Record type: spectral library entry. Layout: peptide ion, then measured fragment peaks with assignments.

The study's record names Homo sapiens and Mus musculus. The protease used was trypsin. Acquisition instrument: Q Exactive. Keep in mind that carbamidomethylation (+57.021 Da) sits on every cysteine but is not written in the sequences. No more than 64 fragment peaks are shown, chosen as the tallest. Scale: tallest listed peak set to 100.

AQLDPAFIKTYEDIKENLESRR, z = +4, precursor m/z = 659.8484
-----
737.39:100 y_18(3+) 13C
737.06:65 y_18(3+)
200.10:39 b_2
890.96:33 y_14(2+)
826.91:29 y_13(2+)
947.50:23 y_15(2+)
183.08:23 b_2-NH3
775.73:19 y_19(3+) 13C
1021.04:16 y_16(2+)
850.44:15
210.02:14
316.17:13 internal PAF
572.82:11 y_9(2+)
775.40:11 y_19(3+)
813.10:10 y_20(3+)
681.36:9 y_16(3+) 13C
818.40:9 y_13-NH3(2+)
811.40:9
1105.09:9 y_18(2+)
850.10:8
578.79:8
724.85:8
1056.55:8 y_17(2+)
301.19:7
638.08:7
704.71:7 y_17(3+)
731.39:7
638.34:7
681.03:7 y_16(3+)
651.34:6
637.84:6
284.13:6 internal DPA
747.35:5
651.59:5
544.28:5
694.86:5 y_11(2+)
553.30:4
201.12:4 internal LD-CO
637.58:4
868.44:4
429.25:4 internal PAFI
431.19:4 internal DPAF
594.31:4 y_14(3+)
842.43:4
651.83:4
401.25:4
185.16:4
630.34:4 y_10(2+)
233.16:3
924.49:3
867.93:3
632.34:3
769.73:3
530.34:3
553.54:3
508.24:3 b_5-NH3
882.45:3 y_14-NH3(2+)
1065.53:3
501.21:3
229.12:3 internal LD
781.38:3
199.18:3
486.29:3
197.13:3
-----
Match probability: 0.99